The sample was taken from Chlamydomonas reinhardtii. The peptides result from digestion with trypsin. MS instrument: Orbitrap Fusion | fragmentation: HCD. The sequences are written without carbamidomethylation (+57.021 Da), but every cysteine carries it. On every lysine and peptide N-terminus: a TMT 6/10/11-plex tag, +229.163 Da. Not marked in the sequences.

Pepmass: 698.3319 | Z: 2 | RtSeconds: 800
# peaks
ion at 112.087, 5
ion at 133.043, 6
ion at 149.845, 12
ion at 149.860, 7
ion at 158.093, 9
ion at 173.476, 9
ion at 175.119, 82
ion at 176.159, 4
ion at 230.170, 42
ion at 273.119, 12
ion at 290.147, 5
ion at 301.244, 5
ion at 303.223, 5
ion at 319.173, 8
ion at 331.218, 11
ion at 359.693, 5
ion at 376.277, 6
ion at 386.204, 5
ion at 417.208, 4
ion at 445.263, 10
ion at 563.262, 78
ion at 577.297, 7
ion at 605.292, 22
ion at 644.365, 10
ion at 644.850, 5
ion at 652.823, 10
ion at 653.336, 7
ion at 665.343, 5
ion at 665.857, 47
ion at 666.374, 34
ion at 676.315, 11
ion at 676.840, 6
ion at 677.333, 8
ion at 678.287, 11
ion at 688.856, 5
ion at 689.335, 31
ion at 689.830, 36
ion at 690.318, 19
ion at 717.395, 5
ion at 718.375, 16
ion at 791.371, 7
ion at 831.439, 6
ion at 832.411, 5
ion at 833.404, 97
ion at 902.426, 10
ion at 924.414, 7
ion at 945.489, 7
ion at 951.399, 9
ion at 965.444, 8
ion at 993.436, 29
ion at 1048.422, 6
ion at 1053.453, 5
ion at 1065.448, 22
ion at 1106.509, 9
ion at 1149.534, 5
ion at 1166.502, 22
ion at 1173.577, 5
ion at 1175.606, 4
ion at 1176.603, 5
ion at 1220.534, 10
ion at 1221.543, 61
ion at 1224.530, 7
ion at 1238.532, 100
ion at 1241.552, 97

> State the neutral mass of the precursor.
The neutral mass is 1394.649 Da, from (m/z − 1.00728) × 2.

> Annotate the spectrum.
b_5 = 833.404, y_1 = 175.119, y_4 = 563.262, b_8 = 1221.543, tag ion = 230.170, b_6 = 993.436, y_8 = 1065.448, b_3 = 605.292, b_4 = 718.375, y_2-NH3 = 273.119, b_1 = 331.218, y_5 = 678.287, b_2 = 445.263, y_7 = 951.399, y_1-NH3 = 158.093, b_7 = 1106.509, a_6 = 965.444, y_6 = 791.371, a_3 = 577.297, C(cam) immonium = 133.043, y_8-NH3 = 1048.422, a_1 = 303.223, y_3-NH3 = 386.204, y_2 = 290.147, R-NH3 immonium = 112.087

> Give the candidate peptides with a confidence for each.
TNCIDCLDR
Assignment confidence: 99%

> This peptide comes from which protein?
SAC domain-containing protein (CHLRE_12g537500v5, A0A2K3D593), residues 712 to 720; number of other genes with the same peptide: 1.

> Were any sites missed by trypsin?
No missed sites.